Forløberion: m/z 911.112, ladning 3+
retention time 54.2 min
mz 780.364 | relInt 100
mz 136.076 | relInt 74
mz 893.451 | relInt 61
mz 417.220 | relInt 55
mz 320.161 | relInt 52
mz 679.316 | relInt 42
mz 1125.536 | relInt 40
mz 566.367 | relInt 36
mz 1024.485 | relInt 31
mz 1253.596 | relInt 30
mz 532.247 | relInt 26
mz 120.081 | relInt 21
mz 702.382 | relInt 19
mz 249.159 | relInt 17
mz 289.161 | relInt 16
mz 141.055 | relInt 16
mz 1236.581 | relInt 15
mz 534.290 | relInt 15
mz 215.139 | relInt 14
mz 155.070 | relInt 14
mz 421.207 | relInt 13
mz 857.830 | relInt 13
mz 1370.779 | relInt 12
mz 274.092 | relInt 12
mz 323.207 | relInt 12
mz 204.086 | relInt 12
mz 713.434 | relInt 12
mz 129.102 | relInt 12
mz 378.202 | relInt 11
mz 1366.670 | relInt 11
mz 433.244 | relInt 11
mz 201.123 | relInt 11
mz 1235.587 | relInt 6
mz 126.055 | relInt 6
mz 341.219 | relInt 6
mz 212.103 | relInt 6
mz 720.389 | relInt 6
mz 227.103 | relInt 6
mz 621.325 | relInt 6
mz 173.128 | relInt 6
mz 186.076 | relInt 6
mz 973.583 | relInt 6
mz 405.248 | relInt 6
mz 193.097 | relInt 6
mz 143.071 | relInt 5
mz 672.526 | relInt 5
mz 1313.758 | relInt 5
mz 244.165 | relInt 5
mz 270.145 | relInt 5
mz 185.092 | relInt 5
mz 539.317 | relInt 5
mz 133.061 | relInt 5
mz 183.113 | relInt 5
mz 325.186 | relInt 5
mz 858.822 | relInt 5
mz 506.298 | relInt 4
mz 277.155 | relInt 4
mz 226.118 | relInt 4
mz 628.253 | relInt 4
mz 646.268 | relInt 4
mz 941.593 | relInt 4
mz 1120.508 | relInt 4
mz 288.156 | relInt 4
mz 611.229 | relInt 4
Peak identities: {"y_3": 289.161, "y_4": 417.220, "y_5": 532.247, "y_6": 679.316, "y_7": 780.364, "y_8": 893.451, "y_9": 1024.485, "y_10": 1125.536, "y_11": 1253.596, "y_12": 1366.670, "b_3": 320.161, "b_4": 433.244, "b_5": 534.290, "b_6": 621.325, "b_7": 720.389, "y_11-H2O": 1235.587, "b_7-H2O": 702.382, "a_2": 129.102, "a_4": 405.248, "a_5": 506.298, "internal-LS-CO": 173.128, "internal-LS-H2O": 183.113, "internal-LS": 201.123, "internal-IT": 215.139, "internal-YI-CO": 249.159, "internal-TSV-H2O": 270.145, "internal-YI": 277.155, "internal-TSV": 288.156, "internal-YIT": 378.202, "F immonium": 120.081, "Y immonium": 136.076}
First choice: GVYITSVLSEDNSIQTMITFDQGGR (very high, 99%)
PTMs: none
Matched intensity: 72%
Cleavages seen: 15 of 24
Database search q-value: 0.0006
Observed mass: 2730.314 Da

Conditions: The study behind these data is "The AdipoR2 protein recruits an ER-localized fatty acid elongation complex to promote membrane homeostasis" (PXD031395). The study covers Caenorhabditis elegans and Homo sapiens. Recorded for this sample: strain: HEK293; material: cells; genotype: HA::AdipoR2 stable expression; extract: anti-HA immunoprecipitate; method: Q Exactive HF, HCD. Peptides were generated by digestion with trypsin. Acquired with HCD fragmentation.